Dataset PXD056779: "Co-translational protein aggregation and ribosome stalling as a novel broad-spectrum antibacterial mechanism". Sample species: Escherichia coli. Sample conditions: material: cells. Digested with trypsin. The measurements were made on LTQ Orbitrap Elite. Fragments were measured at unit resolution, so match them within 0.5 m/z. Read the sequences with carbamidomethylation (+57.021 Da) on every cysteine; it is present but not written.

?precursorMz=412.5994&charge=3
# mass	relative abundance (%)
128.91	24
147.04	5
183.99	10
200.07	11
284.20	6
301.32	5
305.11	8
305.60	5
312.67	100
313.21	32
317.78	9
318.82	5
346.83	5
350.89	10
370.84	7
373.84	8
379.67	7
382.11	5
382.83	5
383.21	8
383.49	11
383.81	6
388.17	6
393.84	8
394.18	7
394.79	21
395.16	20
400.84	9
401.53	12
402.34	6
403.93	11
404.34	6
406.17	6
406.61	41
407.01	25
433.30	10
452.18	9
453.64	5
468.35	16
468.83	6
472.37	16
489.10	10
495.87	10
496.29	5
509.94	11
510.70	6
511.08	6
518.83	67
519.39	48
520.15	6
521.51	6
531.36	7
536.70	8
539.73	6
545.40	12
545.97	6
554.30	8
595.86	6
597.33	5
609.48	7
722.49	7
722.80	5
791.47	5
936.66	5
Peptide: AKTAAALHILVK, probability 0.99
Formula: C57H102N16O14; Precursor error: +0.2 ppm; Bonds covered: 7 of 11; Protein match: Peptidyl-prolyl cis-trans isomerase C (ppiC, P0A9L7); Protein positions: 2-13; Species: Escherichia coli; Residues whose order the peaks leave open: A1-K2
Peaks accounted for: 147.04 [y1+], 472.37 [y4+], 609.48 [y5+], 722.49 [y6+], 468.35 [y9++], 312.67 [y9+++], 518.83 [y10++], 200.07 [b2+], 301.32 [b3+], 382.83 [b8++], 495.87 [b10++], 545.40 [b11++], 509.94 [y10-H2O++], 284.20 [b3-NH3+], 406.61 [precursor-H2O+++]